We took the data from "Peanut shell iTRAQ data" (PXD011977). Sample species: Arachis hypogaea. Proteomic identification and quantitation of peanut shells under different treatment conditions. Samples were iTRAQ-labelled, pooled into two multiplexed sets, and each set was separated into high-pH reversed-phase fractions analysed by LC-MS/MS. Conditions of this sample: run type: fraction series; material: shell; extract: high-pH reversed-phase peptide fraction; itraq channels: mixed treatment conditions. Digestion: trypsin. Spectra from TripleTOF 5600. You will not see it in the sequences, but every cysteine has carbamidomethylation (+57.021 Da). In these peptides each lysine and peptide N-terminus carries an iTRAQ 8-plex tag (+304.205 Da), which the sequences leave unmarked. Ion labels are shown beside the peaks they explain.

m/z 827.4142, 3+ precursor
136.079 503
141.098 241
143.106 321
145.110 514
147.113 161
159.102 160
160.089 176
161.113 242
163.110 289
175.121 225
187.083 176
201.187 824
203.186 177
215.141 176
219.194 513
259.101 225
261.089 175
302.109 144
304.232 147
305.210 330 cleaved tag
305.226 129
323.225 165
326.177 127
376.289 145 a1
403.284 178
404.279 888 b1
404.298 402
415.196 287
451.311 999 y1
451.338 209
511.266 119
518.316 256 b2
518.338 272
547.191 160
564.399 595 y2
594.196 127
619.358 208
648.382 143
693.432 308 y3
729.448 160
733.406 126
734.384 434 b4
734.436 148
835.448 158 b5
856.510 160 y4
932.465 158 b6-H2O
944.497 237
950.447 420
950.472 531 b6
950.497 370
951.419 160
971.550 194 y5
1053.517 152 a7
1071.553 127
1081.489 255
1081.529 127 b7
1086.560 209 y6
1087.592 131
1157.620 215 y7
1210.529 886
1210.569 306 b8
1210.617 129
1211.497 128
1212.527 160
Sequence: VNTDTDMEIADDYEIK
Assignment confidence: 0.99
Runners-up: none in contention
Mods: only the fixed ones | Formula: C92[13C]14H170N24[15N]2O39S | Calculated mass: 2479.2250 Da | Precursor mass error: -1.7 ppm | Bond coverage: 14 of 15